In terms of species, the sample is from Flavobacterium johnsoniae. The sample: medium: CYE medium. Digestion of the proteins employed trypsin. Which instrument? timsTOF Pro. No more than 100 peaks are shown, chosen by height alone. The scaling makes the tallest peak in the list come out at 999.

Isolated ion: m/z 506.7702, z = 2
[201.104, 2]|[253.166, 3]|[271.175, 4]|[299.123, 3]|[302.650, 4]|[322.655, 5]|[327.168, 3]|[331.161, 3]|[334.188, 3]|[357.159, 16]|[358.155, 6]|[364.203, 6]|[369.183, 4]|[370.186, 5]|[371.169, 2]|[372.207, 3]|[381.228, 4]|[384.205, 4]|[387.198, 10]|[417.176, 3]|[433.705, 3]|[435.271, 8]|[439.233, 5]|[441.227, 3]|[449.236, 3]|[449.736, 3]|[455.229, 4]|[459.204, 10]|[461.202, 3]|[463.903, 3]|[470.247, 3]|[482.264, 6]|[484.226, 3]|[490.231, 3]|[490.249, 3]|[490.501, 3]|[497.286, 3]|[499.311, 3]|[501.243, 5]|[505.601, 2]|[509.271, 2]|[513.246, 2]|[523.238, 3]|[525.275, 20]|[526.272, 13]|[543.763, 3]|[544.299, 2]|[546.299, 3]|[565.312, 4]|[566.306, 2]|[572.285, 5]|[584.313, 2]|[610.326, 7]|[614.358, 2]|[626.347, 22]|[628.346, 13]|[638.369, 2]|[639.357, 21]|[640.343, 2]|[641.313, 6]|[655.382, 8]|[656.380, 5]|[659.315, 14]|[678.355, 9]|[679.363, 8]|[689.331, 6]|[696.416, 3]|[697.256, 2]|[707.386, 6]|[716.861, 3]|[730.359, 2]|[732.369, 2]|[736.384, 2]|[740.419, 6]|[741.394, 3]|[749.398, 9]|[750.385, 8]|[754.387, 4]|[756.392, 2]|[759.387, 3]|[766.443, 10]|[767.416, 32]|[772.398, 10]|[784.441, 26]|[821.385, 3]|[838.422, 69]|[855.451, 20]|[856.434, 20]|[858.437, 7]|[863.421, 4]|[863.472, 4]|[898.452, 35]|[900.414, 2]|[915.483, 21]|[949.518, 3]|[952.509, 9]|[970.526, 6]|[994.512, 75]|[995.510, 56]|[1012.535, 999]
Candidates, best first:
1. PMQIRPDR: firm, 99%
Chemical formula: C42H73N15O12S
Calculated mass: 1011.5284 Da
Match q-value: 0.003
Protein match: Small ribosomal subunit protein uS7 (rpsG, A5FMY4)
Residues: 90-97
Species: Flavobacterium johnsoniae
Measured neutral mass: 1011.526 Da
Termini: one end was not made by the enzyme
Stretches of unproven order: P6-D7
Matched peaks: {"201.104": "a2", "357.159": "b3", "387.198": "y3", "449.236": "y7-H2O++", "449.736": "y7-NH3++", "470.247": "b4", "526.272": "y4-NH3", "626.347": "b5", "638.369": "y5-H2O", "639.357": "y5-NH3", "767.416": "y6-NH3", "784.441": "y6", "838.422": "b7", "898.452": "y7-NH3", "915.483": "y7", "1012.535": "precursor"}